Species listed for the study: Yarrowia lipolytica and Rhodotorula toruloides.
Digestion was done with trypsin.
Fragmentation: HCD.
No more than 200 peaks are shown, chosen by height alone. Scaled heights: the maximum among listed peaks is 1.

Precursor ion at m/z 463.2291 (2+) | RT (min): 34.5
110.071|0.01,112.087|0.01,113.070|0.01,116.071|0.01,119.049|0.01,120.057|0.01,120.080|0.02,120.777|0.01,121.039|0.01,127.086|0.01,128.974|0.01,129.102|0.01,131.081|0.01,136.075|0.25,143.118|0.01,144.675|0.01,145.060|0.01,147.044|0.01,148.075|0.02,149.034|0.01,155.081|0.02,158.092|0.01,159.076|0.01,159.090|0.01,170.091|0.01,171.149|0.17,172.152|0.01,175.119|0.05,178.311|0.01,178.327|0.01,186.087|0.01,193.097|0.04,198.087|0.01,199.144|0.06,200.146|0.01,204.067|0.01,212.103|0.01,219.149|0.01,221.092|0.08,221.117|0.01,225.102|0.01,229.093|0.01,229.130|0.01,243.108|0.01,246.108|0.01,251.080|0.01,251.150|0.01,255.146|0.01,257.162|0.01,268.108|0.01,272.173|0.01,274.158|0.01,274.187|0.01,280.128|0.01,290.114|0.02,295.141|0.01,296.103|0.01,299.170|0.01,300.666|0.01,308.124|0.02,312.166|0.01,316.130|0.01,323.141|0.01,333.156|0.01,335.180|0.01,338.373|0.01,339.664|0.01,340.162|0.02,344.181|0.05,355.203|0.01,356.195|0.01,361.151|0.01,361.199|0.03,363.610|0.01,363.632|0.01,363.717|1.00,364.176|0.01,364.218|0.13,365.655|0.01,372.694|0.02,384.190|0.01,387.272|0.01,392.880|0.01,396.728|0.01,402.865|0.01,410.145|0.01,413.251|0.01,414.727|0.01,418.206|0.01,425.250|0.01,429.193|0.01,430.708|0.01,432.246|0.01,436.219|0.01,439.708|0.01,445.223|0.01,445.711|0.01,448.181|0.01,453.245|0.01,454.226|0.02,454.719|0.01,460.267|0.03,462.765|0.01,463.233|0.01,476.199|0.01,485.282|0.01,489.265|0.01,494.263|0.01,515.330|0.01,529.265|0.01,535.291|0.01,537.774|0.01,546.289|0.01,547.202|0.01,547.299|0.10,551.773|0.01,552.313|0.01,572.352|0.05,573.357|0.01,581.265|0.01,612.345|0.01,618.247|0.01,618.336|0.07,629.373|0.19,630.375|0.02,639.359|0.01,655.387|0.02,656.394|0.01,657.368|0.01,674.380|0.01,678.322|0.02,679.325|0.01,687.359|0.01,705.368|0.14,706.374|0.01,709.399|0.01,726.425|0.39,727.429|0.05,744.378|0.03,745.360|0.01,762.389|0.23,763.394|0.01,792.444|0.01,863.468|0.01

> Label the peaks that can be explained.
* 175.119 = y1 +R
* 361.199 = y2 +W
* 460.267 = y3 +V
* 547.299 = y4 +S
* 618.336 = y5 +A
* 705.368 = y6 +S
* 762.389 = y7 +G
* 221.092 = b2 +YG
* 308.124 = b3 +S
* 158.092 = y1-17
* 300.666 = y5-18^2
* 687.359 = y6-18
* 344.181 = y6-18^2
* 744.378 = y7-18
* 745.360 = y7-17
* 372.694 = y7-18^2
* 290.114 = b3-18
* 361.151 = b4-18
* 448.181 = b5-18
* 193.097 = a2
* 280.128 = a3
* 454.226 = precursor-18^2
* 454.719 = precursor-17^2
* 463.233 = precursor^2
* 246.108 = int. SAS
* 112.087 = R-17 immonium
* 136.075 = Y immonium
* 159.090 = W immonium
* 706.374 = y6 iso1
* 763.394 = y7 iso1

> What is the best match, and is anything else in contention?
YGSASVWR [almost certain]